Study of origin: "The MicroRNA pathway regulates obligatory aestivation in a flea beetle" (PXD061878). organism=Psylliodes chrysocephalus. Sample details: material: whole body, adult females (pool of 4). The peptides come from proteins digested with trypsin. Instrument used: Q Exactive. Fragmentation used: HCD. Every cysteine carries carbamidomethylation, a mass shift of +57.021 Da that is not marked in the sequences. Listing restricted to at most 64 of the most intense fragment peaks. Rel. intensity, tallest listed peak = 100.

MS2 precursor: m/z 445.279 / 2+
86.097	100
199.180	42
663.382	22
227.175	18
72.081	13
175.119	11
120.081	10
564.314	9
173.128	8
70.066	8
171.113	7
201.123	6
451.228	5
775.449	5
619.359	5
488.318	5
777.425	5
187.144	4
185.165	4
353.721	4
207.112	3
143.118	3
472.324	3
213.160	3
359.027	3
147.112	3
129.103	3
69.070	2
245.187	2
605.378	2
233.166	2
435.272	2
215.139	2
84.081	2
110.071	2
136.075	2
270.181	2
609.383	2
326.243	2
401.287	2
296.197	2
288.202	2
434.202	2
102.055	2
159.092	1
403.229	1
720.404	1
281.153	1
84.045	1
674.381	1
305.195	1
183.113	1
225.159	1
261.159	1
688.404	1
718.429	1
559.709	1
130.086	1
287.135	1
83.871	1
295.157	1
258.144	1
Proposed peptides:
- IIVLFER (fair, 75%)
Interpreted peaks: {"72.08": "immonium V", "84.05": "immonium E-H2O", "86.10": "immonium L/I", "102.06": "immonium E", "120.08": "immonium F", "175.12": "y1", "185.17": "internal IV-CO", "199.18": "a2", "213.16": "internal IV", "227.18": "b2", "233.17": "internal LF-CO", "261.16": "internal LF", "287.14": "y2-NH3", "326.24": "b3", "434.20": "y3-NH3", "451.23": "y3", "564.31": "y4", "663.38": "y5"}
Another precursor seems to contribute: IGVMSLIR (2+, m/z 444.77): b2 171.11, b3 270.18, y2 288.20, y3 401.29, y4 488.32, y5 619.36, y6 718.43, y7 775.45